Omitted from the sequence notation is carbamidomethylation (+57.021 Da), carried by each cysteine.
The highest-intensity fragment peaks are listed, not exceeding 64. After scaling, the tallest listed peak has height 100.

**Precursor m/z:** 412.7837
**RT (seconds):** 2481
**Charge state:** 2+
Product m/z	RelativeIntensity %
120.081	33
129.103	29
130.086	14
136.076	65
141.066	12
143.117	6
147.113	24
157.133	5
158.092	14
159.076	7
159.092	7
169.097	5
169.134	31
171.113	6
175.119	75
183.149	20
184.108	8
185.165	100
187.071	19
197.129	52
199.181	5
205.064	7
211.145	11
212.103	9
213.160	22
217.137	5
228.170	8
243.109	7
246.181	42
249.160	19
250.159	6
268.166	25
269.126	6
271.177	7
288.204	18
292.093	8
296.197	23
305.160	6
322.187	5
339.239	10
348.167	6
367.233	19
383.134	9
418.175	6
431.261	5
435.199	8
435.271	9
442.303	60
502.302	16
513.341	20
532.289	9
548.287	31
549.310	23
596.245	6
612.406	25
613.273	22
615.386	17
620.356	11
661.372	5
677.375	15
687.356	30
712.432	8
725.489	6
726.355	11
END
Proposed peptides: {"VIVAPVVK": "firm, 99%"}
Theoretical neutral mass: 823.5531 Da
Error: -0.3 ppm
Cleavages seen: 6 of 7
Measured neutral mass: 823.553 Da
Fragment assignments:
  147.113 y1
  246.181 y2
  442.303 y4
  513.341 y5
  612.406 y6
  725.489 y7
  213.160 b2
  129.103 y1-H2O
  130.086 y1-NH3
  228.170 y2-H2O
  185.165 a2
  268.166 internal VAP
  296.197 internal PVV
  367.233 internal VAPV

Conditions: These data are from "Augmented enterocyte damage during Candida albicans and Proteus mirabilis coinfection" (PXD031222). Organisms in this study: Candida albicans and Proteus mirabilis HI4320. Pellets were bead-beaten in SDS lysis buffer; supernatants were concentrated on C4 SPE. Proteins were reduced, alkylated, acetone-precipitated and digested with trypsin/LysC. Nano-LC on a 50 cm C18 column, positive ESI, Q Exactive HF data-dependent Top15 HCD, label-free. Experimental condition: strain: HI4320; medium: KBM cell culture medium; treatment: none (unconditioned medium); time: 5 h. The proteins underwent trypsin digestion. What were the spectra measured on? Q Exactive HF.